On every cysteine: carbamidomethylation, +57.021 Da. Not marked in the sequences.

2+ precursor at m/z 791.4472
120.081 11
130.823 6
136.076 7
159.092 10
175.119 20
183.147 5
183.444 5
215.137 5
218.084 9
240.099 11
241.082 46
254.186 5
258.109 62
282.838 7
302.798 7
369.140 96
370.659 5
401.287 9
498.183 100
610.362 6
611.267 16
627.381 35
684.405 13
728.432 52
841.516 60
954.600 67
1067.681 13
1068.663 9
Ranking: {"QEQEIIITPELLR": "very high"}
PTMs: none; Monoisotopic mass: 1580.8774 Da; Error: +1.6 ppm; Explained intensity: 86%; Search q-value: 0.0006; Protein match: Peptidase S53 domain-containing protein (PROFUN_14713, A0A2P6MZ51); Location: 195-207; Protein's organism: Planoprotostelium fungivorum; Measured neutral mass: 1580.880 Da
Marked peaks: 175.12: y1, 401.29: y3, 627.38: y5, 728.43: y6, 841.52: y7, 954.60: y8, 1067.68: y9, 258.11: b2, 610.36: y5-17, 240.10: b2-18, 241.08: b2-17, 369.14: b3-17, 498.18: b4-17, 611.27: b5-17, 215.14: int. IT

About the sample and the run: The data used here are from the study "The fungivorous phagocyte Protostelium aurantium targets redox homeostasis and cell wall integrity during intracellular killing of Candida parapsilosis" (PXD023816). The study's record names Lodderomyces parapsilosis and Planoprotostelium fungivorum. Sample conditions: material: amoeba trophozoite cytoplasmic granules; medium: 2 mM phosphate buffer with Candida parapsilosis as food; extract: 2% acetic acid extract of membrane pellet, 10 kDa concentrated. Enzymatic digestion was performed using trypsin. Acquisition instrument: Q Exactive HF.